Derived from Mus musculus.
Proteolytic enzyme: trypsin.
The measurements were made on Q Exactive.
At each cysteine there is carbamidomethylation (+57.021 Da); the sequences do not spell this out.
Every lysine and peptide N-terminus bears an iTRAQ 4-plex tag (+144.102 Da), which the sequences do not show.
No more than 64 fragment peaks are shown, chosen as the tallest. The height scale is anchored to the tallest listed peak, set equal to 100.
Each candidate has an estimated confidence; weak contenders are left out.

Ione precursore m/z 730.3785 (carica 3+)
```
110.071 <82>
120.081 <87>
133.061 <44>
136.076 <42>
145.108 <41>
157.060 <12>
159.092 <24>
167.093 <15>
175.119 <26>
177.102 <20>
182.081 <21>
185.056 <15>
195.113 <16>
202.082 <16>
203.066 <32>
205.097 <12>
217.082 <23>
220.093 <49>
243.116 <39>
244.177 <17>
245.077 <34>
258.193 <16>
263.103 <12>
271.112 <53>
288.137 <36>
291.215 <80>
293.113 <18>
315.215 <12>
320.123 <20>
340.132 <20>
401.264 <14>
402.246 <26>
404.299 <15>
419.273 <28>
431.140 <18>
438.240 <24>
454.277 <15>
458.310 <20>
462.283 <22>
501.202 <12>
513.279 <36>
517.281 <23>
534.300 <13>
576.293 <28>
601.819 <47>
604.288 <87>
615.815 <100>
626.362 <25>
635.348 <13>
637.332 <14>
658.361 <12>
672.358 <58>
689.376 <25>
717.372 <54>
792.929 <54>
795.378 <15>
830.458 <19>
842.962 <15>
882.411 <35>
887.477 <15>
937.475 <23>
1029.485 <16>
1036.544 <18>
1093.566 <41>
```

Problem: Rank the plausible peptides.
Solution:
- VAFTGSTEVGHLIQVAAGSSN - 99%

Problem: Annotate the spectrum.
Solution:
133.061	y1
220.093	y2
244.177	b1
315.215	b2
462.283	b3
937.475	b8
1036.544	b9
1093.566	b10
615.815	b11^2+
672.358	b12^2+
792.929	b14^2+
202.082	y2-18
203.066	y2-17
689.376	b6-18
110.071	imm(H)
120.081	imm(F)
145.108	intact tag

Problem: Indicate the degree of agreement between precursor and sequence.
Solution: Taking 730.3821 as the calculated m/z, the error equals -5.0 ppm.